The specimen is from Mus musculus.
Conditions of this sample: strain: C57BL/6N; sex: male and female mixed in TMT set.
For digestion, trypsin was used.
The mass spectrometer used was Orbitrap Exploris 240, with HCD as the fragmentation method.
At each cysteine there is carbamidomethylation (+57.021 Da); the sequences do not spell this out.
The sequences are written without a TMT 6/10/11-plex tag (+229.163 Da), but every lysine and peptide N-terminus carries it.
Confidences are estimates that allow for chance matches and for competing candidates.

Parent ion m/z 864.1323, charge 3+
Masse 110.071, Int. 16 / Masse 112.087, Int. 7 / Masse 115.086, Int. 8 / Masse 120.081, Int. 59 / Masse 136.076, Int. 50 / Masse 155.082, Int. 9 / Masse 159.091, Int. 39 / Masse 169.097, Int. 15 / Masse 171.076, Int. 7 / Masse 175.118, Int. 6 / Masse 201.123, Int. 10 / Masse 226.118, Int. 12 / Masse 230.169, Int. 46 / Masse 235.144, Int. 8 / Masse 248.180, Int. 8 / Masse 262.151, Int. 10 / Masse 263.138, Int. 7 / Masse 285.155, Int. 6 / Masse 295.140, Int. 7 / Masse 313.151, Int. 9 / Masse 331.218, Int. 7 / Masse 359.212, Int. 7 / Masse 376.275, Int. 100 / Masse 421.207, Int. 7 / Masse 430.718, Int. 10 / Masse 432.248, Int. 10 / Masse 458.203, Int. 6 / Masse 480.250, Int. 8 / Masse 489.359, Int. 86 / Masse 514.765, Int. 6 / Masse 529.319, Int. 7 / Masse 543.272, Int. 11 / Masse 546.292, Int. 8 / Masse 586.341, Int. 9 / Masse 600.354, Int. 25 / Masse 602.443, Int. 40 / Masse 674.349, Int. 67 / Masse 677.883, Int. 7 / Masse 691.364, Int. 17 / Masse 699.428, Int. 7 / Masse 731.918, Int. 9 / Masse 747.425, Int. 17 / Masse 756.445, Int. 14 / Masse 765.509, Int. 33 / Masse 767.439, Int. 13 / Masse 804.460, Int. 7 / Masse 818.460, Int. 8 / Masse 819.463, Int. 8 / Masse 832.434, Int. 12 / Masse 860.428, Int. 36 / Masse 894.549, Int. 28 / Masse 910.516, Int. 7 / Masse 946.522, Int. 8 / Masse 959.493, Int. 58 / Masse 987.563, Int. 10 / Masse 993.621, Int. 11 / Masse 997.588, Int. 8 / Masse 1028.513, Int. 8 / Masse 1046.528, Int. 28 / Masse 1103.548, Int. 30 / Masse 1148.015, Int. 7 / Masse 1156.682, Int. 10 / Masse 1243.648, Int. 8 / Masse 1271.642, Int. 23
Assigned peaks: y1 +K at 376.275 | y2 +I at 489.359 | y3 +L at 602.443 | y4 +Y at 765.509 | y5 +E at 894.549 | y6 +V at 993.621 | y7 +Y at 1156.682 | b2 +AM at 432.248 | b3 +N at 546.292 | b4 +Q at 674.349 | b5 +W at 860.428 | b6 +V at 959.493 | b7 +S at 1046.528 | b8 +G at 1103.548 | b10 +PA at 1271.642 | b7-H2O at 1028.513 | a5 at 832.434 | a10 at 1243.648 | internal GP at 155.082 | internal PA at 169.097 | internal GPA at 226.118 | internal YV-CO at 235.144 | internal YV at 263.138 | internal SGPA at 313.151 | Imm-Y at 136.076 | Imm-W at 159.091 | intact tag at 230.169
Leading candidate: AMNQWVSGPAYYVEYLIK, 99%
Modified residues: only the fixed ones; Monoisotopic mass: 2589.3707 Da; Share of listed intensity explained: 67%; Neutral mass: 2589.375 Da; Order not shown by the fragments: A1-M2, P9-A10